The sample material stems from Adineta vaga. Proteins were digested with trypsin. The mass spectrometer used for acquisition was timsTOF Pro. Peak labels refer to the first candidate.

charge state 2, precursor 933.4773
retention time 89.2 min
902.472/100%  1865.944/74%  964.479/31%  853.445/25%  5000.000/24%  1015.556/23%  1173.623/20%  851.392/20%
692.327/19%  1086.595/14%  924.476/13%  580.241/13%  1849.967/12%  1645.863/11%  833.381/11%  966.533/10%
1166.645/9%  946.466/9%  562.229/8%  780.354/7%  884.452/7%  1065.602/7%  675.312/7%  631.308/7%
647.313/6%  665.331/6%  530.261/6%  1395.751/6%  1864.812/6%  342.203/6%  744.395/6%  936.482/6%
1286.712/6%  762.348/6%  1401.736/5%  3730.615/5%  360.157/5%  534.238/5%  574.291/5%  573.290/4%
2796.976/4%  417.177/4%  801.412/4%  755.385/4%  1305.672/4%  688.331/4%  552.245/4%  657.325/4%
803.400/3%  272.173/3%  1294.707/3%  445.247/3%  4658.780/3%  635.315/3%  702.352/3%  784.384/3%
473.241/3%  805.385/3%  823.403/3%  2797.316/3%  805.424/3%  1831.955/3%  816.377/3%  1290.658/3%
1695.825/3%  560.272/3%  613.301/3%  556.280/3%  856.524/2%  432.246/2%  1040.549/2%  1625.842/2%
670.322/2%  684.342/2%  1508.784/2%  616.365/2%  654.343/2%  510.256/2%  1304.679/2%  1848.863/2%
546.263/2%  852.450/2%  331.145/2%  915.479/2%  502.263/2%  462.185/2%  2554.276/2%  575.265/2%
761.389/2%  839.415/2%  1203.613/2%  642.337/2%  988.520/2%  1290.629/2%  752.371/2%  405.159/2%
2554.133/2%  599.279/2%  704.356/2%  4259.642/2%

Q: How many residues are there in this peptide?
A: The peptide has 17 residues.

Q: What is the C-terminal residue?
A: Arginine, R.

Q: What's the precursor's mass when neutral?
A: It is 1864.940 Da, since (m/z − 1.00728) × 2 gives that value.

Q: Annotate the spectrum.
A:
272.173,y2
635.315,y5
692.327,y6
805.424,y7
902.472,y8
1015.556,y9
1086.595,y10
1173.623,y11
1286.712,y12
1401.736,y13
1645.863,y15
580.241,b5
780.354,b7
851.392,b8
964.479,b9
546.263,y4-H2O
884.452,y8-H2O
562.229,b5-H2O
675.312,b6-H2O
762.348,b7-H2O
833.381,b8-H2O
946.466,b9-H2O
552.245,a5
823.403,a8
936.482,a9
924.476,p-H2O^2
1865.944,p
360.157,int(PFD)
417.177,int(GPFD)
473.241,int(PFDL)
502.263,int(PIGAY)
560.272,int(PFDLS)
631.308,int(PFDLSA)

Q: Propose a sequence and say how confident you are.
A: YGPFDLSAIPIGAYEPR - 0.99

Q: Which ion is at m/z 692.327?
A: The ion y6 accounts for m/z 692.327: the last 6 residues (GAYEPR), charge 1+.